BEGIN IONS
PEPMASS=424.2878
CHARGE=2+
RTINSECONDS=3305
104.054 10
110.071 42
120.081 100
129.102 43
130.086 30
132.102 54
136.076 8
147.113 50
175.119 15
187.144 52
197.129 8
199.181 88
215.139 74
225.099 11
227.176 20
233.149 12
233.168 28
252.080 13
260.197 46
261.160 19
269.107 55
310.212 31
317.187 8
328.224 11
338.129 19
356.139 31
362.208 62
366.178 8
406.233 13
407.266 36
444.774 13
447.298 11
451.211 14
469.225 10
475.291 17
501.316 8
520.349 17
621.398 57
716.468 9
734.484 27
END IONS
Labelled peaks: 147.113 [y1]; 260.197 [y2]; 407.266 [y3]; 520.349 [y4]; 621.398 [y5]; 734.484 [y6]; 227.176 [b2]; 328.224 [b3]; 129.102 [y1-H2O]; 130.086 [y1-NH3]; 716.468 [y6-H2O]; 310.212 [b3-H2O]; 199.181 [a2]; 187.144 [int LT-CO]; 197.129 [int LT-H2O]; 215.139 [int LT]; 261.160 [int LF]; 362.208 [int TLF]; 475.291 [int LTLF]; 120.081 [imm(F)]
What it could be:
- ILTLFIK, very strong
Molecular formula: C43H74N8O9 | Calculated mass: 846.5579 Da | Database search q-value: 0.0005 | Protein match: LD21924p (Dmel\CG9300, Q9VW10) | Position in protein: 471-477 | Species: Drosophila melanogaster | Precursor neutral mass: 846.561 Da | Order not shown by the fragments: none

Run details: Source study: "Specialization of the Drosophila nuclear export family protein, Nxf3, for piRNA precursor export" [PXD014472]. Organism: Drosophila melanogaster. The study asks how piRNA precursors from dual-strand clusters in Drosophila ovaries are exported from the nucleus, and identifies Bootlegger and Nxf3 as required factors. Nxf3 was immunoprecipitated from wild-type ovaries and its co-purifying proteins were identified by mass spectrometry. Sample details: strain: w1118; material: ovary; genotype: wild type (control); time: 3-5 days old; treatment: Nxf3 immunoprecipitation; extract: anti-Nxf3 immunoprecipitate, on-bead trypsin digest. Proteolysis was carried out with trypsin. Instrument used: Q Exactive HF. Fragmentation used: HCD.